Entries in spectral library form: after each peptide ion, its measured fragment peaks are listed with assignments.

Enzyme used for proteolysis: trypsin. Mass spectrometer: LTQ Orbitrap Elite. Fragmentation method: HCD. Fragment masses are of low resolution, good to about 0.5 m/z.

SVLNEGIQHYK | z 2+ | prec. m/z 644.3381
159.0	100 "a2"
426.3	98
551.4	83 "y9 2+"
539.4	77
988.6	66 "y8"
578.5	66
745.5	66 "y6"
187.1	56 "b2"
721.4	55
628.0	55
1101.7	55 "y9"
313.2	53
773.7	50
874.5	44 "y7"
824.1	43
511.4	40
136.1	40 "imm(Y)"
764.6	40
200.1	39
916.8	39
310.2	35 "y2"
495.0	34 "y8 2+"
907.7	34
619.0	33
692.1	33
989.4	32 "y8 isotope"
227.2	31
616.5	30
635.8	29
683.0	29
447.3	28 "y3"
522.5	28
175.1	27
580.4	27
300.1	27 "b3"
746.6	26 "y6 isotope"
575.4	25 "y4"
820.5	24
1102.6	23 "y9 isotope"
214.1	22
543.0	22
398.3	22
147.0	22 "y1"
199.2	21
622.7	20
542.2	20
626.5	20
414.2	19 "b4"
815.0	19
825.1	19
129.1	19 "y1-H2O"
569.4	19
486.2	19
816.0	19
521.4	19
347.2	19
451.2	19
411.3	18
494.2	18
579.3	18
228.2	18
552.4	18
875.5	18 "y7 isotope"
888.6	17
Estimated confidence: 0.99

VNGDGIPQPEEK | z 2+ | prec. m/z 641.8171
727.4	100 "y6"
502.3	51 "y4"
728.4	32 "y6 isotope"
1069.6	23 "y10"
214.2	18 "b2"
511.3	16
633.0	14 "precursor-H2O 2+"
440.1	10
1070.6	10 "y10 isotope"
539.3	10 "b6-NH3"
620.2	10
528.3	9 "a6"
503.3	9 "y4 isotope"
897.5	9 "y8"
493.3	8
426.1	8 "b5-NH3"
412.2	8
197.2	7 "b2-NH3"
457.2	7
538.3	5 "b6-H2O"
624.4	5
276.2	5 "y2"
394.1	5
521.2	5
408.1	5
452.2	5
1012.5	5 "y9"
369.2	5 "b4-NH3"
429.3	4
494.3	4
520.4	4
327.1	4
271.1	4 "b3"
556.3	4 "b6"
226.2	4
510.3	4
356.1	4
386.2	4 "b4"
612.3	4 "y5-H2O"
512.3	4
169.0	4
898.4	4 "y8 isotope"
437.3	4
1183.5	3 "y11"
484.1	3
398.2	3
344.1	3
537.1	3
581.3	3
439.2	3
425.2	3 "b5-H2O"
186.1	3 "a2"
422.2	3
623.5	3
297.2	3
172.1	3
540.2	3 "b6-NH3 isotope"
453.3	3
443.2	3 "b5"
258.1	3 "y2-H2O"
315.3	3
147.1	3 "y1"
599.4	3
129.1	3 "y1-H2O"
Estimated confidence: 0.99

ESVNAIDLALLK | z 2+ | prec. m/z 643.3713
970.6	100 "y9"
672.4	93 "y6"
785.6	92 "y7"
856.6	57 "y8"
1160.7	54
126.1	52
483.3	47 "b5-H2O"
199.1	42 "b2-H2O"
971.7	39 "y9 isotope"
786.6	37 "y7 isotope"
857.6	36 "y8 isotope"
147.1	33 "y1"
413.3	33
673.4	31 "y6 isotope"
1161.7	31
129.1	29 "y1-H2O"
217.1	28 "b2"
298.2	27 "b3-H2O"
412.3	27 "b4-H2O"
187.2	27
214.1	25
551.3	25
444.4	24 "y4"
173.1	23
260.2	23 "y2"
484.1	23
627.0	22
807.5	21
373.3	21 "y3"
637.6	21
1069.8	21 "y10"
610.9	20
557.4	19 "y5"
513.3	19
501.2	18 "b5"
384.3	17
603.1	17
130.1	17
527.5	16
634.6	16 "precursor-H2O 2+"
552.3	15
953.6	15 "y9-NH3"
569.4	15
626.1	15
353.2	14
455.3	14
171.1	14
473.4	14
485.2	14
186.1	14
215.1	13
300.1	13
367.2	13
285.1	13
120.1	13
580.7	13
136.1	13
636.6	13
526.4	12
711.5	12
280.1	12
874.7	12
472.6	12
752.8	12
Estimated confidence: 0.99

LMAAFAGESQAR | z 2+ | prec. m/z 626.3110
1007.6	100 "y10"
865.4	99 "y8"
718.4	96 "y7"
647.3	91 "y6"
217.2	80 "a2"
245.0	71 "b2"
936.5	60 "y9"
316.2	51 "b3"
608.5	43
169.1	43
1008.6	42 "y10 isotope"
866.5	35 "y8 isotope"
648.4	31 "y6 isotope"
937.5	27 "y9 isotope"
719.3	26 "y7 isotope"
461.2	25 "y4"
495.4	23 "y10-H2O 2+"
598.4	20
387.2	19 "b4"
433.4	17 "y8 2+"
590.2	17 "y5"
120.2	17 "imm(F)"
426.3	17
513.4	16
290.1	14
246.1	13
1138.5	13 "y11"
359.2	13 "a4"
274.1	12
129.1	11
506.3	11 "a5"
478.3	11
175.1	11 "y1"
219.1	10
474.3	9
361.2	9
458.2	9
562.5	9
295.1	9
421.2	8
221.1	8
317.1	8
374.1	8 "y3"
296.1	8
358.2	8
605.3	8 "b6"
403.3	8
573.0	7
534.2	7 "b5"
223.1	7
617.1	7
197.2	7
584.6	7
409.2	7
297.1	7
489.3	7
462.0	7
298.2	7
393.1	7
449.2	7
371.1	7
574.8	7
570.3	7
203.1	6
Estimated confidence: 0.99